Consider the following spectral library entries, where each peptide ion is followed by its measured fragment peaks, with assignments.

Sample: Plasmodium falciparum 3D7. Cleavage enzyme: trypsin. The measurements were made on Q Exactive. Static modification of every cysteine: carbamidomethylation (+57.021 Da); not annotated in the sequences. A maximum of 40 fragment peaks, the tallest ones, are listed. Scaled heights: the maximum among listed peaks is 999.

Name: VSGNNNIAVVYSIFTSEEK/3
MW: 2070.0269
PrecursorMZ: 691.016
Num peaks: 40
120.074 79
129.103 68 y1-H2O
136.076 643 immonium Y
173.129 107 internal-SI-CO
201.124 70 internal-SI
223.108 64 internal-YS-CO
235.144 75
251.103 90 internal-YS
258.144 123 y2-H2O
276.155 178 y2
332.160 131
350.174 124
387.187 109 y3-H2O
405.197 48 y3
435.228 109
492.229 301 y4
566.225 49
569.234 64 b6-NH3
583.250 95
586.259 137 b6
593.278 469 y5
600.272 101
637.263 83
654.301 117
682.312 57 b7-NH3
699.335 234 b7
736.328 119
740.343 999 y6
753.357 256 b8-NH3
770.375 702 b8
834.421 53
852.428 244
853.427 565 y7
869.444 530 b9
922.450 62 y8-H2O
940.459 665 y8
951.497 63
968.513 305 b10
1103.521 527 y9
1202.591 155 y10
Probability: 99%

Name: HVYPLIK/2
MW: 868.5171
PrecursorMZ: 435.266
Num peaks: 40
120.075 360
129.102 872 y1-H2O
130.086 727 y1-NH3
136.076 512 immonium Y
138.066 96
147.044 110
147.113 999 y1
164.119 109
175.119 303
197.129 98
208.954 112
209.140 827 a2
210.950 565
212.947 140
235.131 104
237.135 838 b2
242.186 122 y2-H2O
260.197 442 y2
261.124 119 internal-YP
283.144 123
303.213 518
324.229 109 internal-PLI
374.206 191 internal-YPL
377.615 310
382.188 671 b3-H2O
386.128 110
400.196 866 b3
418.239 114
437.241 146
459.299 126
470.340 500 y4
488.308 192
534.301 736
542.815 234
582.341 189 a5
610.334 845 b5
633.399 594 y5
732.468 187 y6
747.459 189
1054.613 382
Probability: 99%

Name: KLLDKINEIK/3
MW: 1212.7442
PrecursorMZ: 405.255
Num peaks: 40
120.081 138
129.102 595 y1-H2O
130.086 144 y1-NH3
136.076 357
147.044 39
147.113 209 y1
159.092 70
173.129 999
197.164 110
199.181 122
201.123 305
207.113 127
225.159 64 b2-NH3
226.118 112
235.108 45
242.186 50 b2
244.093 89
244.129 92
260.196 253 y2
261.155 142
299.140 68
357.176 80 internal-INE
408.224 117
430.249 78 y7++
470.300 69 b4
477.786 43 b8++
495.256 290
503.283 244 y4
550.275 63
576.279 38
608.341 798
616.367 124 y5
713.384 62
744.454 195 y6
826.468 57
859.486 146 y7
972.575 323 y8
1085.656 326 y9
1196.723 361
1213.746 78 prec
Probability: 99%

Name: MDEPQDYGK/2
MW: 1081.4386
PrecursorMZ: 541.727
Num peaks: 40
120.080 33
130.087 26 y1-NH3
136.076 72 immonium Y
147.113 85 y1
170.092 32
174.058 41
175.119 95
201.069 138
202.053 25
204.134 125 y2
209.092 34
219.079 181 a2
226.118 68 internal-PQ
245.077 111 internal-DE
247.075 433 b2
257.197 168
272.172 274
301.061 26
303.214 73
337.151 32
341.145 197 internal-PQD
367.198 197 y3
376.117 106 b3
377.229 25
452.177 100
467.755 28
476.214 28
482.225 181 y4
504.208 41 internal-PQDY
561.225 35
593.263 37 y5-NH3
597.305 26
610.281 48 y5
672.293 48
689.328 53 y6-H2O
707.335 999 y6
818.368 260 y7-H2O
836.359 191
933.388 34 y8-H2O
951.411 378 y8
Probability: 99%

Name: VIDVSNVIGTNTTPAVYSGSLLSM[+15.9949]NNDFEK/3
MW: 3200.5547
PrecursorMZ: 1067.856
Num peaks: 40
136.076 106 immonium Y
147.113 97 y1
169.097 215 internal-PA
185.165 215 a2
213.160 144 b2
216.098 84 internal-TN
268.165 272 internal-PAV
301.150 125 internal-VSN
328.186 379 b3
397.211 70
399.260 106 a4
400.218 148 internal-VSNV
423.226 201 y3
427.256 128 b4
515.240 226
538.254 170 y4
610.320 106 b6-H2O
611.309 135 b6-NH3
614.314 83
628.327 283 b6
652.290 88 y5
710.373 137 b7-NH3
727.399 619 b7
741.406 66
766.339 247 y6
840.476 202 b8
913.374 213 y7
936.407 342 y8-CH4SO
1000.403 999 y8
1002.396 68
1049.482 145 y9-CH4SO
1113.484 479 y9
1115.466 108
1227.579 119
1297.634 95
1370.614 93 y12
1457.624 77
1458.666 66
1620.716 82 y14
1621.703 118
Probability: 99%